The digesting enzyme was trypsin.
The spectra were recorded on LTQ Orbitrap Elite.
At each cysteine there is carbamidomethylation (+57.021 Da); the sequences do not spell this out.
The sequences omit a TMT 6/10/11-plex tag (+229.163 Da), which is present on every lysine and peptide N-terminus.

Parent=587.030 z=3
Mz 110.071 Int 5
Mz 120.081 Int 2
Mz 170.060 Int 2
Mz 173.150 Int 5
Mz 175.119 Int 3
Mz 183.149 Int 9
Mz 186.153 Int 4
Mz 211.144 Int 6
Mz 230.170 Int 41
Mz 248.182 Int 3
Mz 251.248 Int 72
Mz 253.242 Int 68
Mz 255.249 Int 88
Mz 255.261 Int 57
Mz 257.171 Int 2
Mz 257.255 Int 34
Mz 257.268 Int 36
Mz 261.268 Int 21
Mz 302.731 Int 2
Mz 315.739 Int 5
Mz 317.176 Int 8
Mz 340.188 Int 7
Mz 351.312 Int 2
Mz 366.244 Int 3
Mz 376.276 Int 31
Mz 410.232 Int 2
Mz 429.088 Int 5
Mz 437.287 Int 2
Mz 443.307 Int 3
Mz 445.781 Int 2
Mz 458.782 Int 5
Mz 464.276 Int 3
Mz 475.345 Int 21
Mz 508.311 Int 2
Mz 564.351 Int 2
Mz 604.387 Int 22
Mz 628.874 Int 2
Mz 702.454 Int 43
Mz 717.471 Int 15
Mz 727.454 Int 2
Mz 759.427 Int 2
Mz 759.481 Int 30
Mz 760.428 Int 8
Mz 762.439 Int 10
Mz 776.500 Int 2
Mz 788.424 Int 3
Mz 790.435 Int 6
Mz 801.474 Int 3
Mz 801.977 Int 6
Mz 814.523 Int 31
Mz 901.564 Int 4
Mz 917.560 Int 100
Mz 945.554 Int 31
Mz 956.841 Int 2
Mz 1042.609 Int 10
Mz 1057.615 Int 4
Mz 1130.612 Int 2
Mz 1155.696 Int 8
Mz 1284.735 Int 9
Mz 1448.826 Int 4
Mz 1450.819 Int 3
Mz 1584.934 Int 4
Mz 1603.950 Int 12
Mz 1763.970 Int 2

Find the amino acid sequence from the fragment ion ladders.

The precursor is at m/z 587.030, its charge is 3+, and its neutral mass is 1758.068 Da.

y series, C-terminal end first, starting from the mass of water plus a proton (19.018):
y1 376.276: +357.258 = K(+229.16)
y2 475.345: +99.069 = V
y3 604.387: +129.042 = E
y4 717.471: +113.084 = L/I
y5 814.523: +97.052 = P
y7 1057.615: +243.092 = a gap consistent with D + Q, or E + N, or G + W
From the final y ion to the full peptide (MH+): 701.46 = a gap consistent with D + K(+229.16), after taking off the terminal +229.16

With a proton (1.007) as the starting point, the b ladder from the N-terminus reads:
b2 702.454: +701.447 = a gap consistent with D + K(+229.16), after taking off the terminal +229.16
b3 759.481: +57.027 = G
b4 945.554: +186.073 = W
b5 1042.609: +97.055 = P
b6 1155.696: +113.087 = L/I
b7 1284.735: +129.039 = E
Whole peptide (MH+, less water) minus the last b ion: 456.33 = a gap consistent with K(+229.16) + V

These singly charged ions give only part of the sequence: {701.447}GWPLEVK. L stands for leucine or isoleucine, which have the same mass.

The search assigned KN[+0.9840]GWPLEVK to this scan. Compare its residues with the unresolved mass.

701.447 Da is [+229.1629]-K[+229.1629]N[+0.9840], whose residues add up to 701.448.
The peptide's calculated mass is 1758.065 Da.

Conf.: confident
Peaks accounted for: 230.170 [intact tag], 340.188 [int. PLE], 376.276 [y1+], 464.276 [b4-H2O++], 475.345 [y2+], 604.387 [y3+], 702.454 [b2+], 717.471 [y4+], 759.481 [b3+], 814.523 [y5+], 917.560 [a4+], 945.554 [b4+], 1042.609 [b5+], 1057.615 [y7+], 1155.696 [b6+], 1284.735 [b7+]